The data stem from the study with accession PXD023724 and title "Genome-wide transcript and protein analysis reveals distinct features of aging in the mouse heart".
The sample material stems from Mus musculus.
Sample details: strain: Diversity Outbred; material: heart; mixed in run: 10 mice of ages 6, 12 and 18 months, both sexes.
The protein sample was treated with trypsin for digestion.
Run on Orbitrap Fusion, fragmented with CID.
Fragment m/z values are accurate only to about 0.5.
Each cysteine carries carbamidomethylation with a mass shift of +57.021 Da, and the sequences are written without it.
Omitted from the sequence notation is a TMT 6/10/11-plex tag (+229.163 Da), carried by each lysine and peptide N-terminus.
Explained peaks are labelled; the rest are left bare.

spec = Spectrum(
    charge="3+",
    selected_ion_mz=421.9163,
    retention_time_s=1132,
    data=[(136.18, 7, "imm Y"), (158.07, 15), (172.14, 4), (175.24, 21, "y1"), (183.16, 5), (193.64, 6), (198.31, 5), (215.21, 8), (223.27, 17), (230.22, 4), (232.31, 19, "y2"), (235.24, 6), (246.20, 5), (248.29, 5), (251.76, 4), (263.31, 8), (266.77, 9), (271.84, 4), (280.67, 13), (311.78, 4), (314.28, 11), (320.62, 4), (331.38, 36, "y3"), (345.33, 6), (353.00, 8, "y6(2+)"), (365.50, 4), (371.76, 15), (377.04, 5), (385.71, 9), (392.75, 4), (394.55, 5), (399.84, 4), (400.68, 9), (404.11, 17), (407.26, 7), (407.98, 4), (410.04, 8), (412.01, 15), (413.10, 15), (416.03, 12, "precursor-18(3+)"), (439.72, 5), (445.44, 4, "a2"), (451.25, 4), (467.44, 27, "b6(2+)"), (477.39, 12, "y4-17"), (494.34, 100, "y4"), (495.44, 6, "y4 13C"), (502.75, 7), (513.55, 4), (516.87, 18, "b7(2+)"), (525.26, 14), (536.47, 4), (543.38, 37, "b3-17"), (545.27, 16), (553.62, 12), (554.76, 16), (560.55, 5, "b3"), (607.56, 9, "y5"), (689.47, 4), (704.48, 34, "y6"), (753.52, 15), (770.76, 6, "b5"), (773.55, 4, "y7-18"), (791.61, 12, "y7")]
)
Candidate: RSSPIYVGR (prob. 0.99)
PTMs: only the fixed ones; Chemical formula: C53[13C]4H95N16[15N]O15; Calculated monoisotopic mass: 1262.7298 Da; Matched intensity: 51%; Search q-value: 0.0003; Source protein: Protein-glutamine gamma-glutamyltransferase 2 (Tgm2, P21981); Position in protein: 214-222; Taxon: Mus musculus